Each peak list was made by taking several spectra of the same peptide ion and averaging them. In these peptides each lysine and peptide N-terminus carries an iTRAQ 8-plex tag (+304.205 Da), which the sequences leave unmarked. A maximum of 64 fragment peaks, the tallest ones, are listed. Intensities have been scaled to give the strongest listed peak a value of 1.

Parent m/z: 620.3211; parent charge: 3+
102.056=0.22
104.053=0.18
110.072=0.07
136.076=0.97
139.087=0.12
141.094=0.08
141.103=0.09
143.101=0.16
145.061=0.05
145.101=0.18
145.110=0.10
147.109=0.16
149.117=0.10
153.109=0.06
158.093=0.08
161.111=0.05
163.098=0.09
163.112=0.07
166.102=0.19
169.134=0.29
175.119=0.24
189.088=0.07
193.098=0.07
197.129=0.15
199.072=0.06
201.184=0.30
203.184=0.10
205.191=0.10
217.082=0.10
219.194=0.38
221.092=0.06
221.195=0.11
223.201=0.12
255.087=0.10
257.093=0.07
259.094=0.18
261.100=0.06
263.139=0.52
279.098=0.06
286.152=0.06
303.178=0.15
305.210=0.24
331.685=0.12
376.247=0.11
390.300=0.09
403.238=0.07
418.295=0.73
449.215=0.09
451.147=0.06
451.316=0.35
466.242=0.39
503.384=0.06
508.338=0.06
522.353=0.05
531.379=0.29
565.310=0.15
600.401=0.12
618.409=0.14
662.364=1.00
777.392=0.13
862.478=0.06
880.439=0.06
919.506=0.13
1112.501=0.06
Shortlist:
1. LLSEN[Deamidated]GYDPVYGAR 99%
Modifications: deamidation on N5 | Chemical formula: C76[13C]7H127N20[15N]O27 | Bond coverage: 12 of 13 | From protein: Chaperone protein ClpB (clpB, P63284) | Protein's organism: Escherichia coli
Peaks accounted for: 175.119 is y1, 303.178 is y3, 466.242 is y4, 565.310 is y5, 662.364 is y6, 331.685 is y6 2+, 777.392 is y7, 1112.501 is y10, 418.295 is b1, 531.379 is b2, 618.409 is b3, 862.478 is b5, 919.506 is b6, 158.093 is y1-NH3, 286.152 is y3-NH3, 449.215 is y4-NH3, 600.401 is b3-H2O, 390.300 is a1, 503.384 is a2, 169.134 is PV-CO internal, 189.088 is SE-CO internal, 193.098 is GY-CO internal, 197.129 is PV internal, 199.072 is SE-H2O internal, 217.082 is SE internal, 221.092 is GY internal, 263.139 is VY internal, 279.098 is YD internal, 451.147 is N[Deamidated]GYD internal, 102.056 is imm E, 136.076 is imm Y, 305.210 is intact tag

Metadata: The sample was obtained from Escherichia coli. Fragmentation was done with HCD.